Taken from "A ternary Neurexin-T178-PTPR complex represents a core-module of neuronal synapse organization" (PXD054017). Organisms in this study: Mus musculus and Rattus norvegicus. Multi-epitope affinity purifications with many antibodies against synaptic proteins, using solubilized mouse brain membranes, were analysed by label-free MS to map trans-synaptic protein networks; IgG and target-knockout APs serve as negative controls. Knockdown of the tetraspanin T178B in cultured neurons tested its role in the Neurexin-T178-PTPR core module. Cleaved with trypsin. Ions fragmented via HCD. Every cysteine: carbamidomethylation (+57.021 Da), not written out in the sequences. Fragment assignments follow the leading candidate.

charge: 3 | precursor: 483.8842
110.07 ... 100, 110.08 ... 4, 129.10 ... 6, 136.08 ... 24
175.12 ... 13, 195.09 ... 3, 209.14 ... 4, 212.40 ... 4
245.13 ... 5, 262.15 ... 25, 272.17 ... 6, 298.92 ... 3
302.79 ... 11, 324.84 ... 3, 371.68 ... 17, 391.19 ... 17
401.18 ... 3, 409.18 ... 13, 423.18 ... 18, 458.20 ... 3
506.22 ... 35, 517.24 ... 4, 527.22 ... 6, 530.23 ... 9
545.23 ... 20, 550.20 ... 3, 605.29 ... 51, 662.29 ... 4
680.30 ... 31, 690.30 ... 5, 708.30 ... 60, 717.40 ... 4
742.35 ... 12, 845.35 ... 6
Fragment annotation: [(110.07, "imm(H)"), (136.08, "imm(Y)"), (175.12, "y1"), (245.13, "y2-NH3"), (262.15, "y2"), (371.68, "y6²⁺"), (391.19, "y3"), (401.18, "b3"), (423.18, "b7²⁺"), (458.20, "b4"), (506.22, "y4"), (517.24, "a5"), (527.22, "b5-H2O"), (530.23, "b9²⁺"), (545.23, "b5"), (605.29, "y5"), (680.30, "a6"), (708.30, "b6"), (742.35, "y6"), (845.35, "b7")]
Interpretation: RDEGSYHVDESR
Probability: 99%
Alternative assignments: none found
PTMs: none; Formula: C58H88N20O24; Precursor mass error: +1.9 ppm; Intensity explained: 86%; Backbone bonds with an ion: 9 of 11; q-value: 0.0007; Precursor neutral mass: 1448.631 Da; Specificity: one end was not made by the enzyme; Order not shown by the fragments: R1-E3